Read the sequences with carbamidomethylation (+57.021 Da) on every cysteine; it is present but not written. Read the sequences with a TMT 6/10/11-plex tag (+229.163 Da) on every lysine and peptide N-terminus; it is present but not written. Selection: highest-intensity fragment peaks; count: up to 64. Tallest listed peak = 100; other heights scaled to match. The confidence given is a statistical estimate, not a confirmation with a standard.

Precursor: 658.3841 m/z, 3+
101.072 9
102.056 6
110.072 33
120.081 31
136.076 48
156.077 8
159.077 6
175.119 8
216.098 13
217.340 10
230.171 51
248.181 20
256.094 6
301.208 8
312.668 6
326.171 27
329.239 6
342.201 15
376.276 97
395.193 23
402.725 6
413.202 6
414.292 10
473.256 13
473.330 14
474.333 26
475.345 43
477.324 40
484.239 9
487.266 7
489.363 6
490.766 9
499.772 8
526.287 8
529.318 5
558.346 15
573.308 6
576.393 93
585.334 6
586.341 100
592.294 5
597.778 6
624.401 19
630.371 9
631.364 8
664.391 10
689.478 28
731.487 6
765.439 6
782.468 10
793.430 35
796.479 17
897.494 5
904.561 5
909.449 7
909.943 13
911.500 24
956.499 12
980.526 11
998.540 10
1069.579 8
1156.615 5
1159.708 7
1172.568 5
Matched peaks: {"y1 +K": 376.276, "y2 +V": 475.345, "y3 +T": 576.393, "y4 +I": 689.478, "y6 +SQ": 904.561, "b2 +EN": 473.256, "b3 +I": 586.341, "b5 +PL": 796.479, "b6 +D": 911.500, "b7 +S": 998.540, "b8 +A": 1069.579, "b9 +S": 1156.615, "b7-18": 980.526, "a3": 558.346, "SA internal": 159.077, "SQ internal": 216.098, "PLD internal": 326.171, "PLDS internal": 413.202, "PLDSA internal": 484.239, "Imm-Q": 101.072, "Imm-E": 102.056, "whole tag": 230.171}
Candidate: ENIPLDSASQITVK (very high)
Theoretical neutral mass: 1972.1247 Da
Explained intensity: 53%
Bonds covered: 11 of 13
Protein: Ubiquitin carboxyl-terminal hydrolase 16 (Usp16, Q2KJ09)
Location: 182-195

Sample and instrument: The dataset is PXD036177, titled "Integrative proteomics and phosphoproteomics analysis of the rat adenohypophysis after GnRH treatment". Material from Rattus norvegicus was analysed. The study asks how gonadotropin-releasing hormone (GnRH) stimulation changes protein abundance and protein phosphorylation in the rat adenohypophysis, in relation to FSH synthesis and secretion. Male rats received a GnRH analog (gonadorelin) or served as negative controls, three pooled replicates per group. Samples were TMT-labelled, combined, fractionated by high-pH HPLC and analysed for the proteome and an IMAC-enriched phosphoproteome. The sample: material: adenohypophysis; multiplexed conditions: negative control and GnRH (gonadorelin) treated. Digest: trypsin. Fragment spectra were generated by HCD and measured on Q Exactive HF.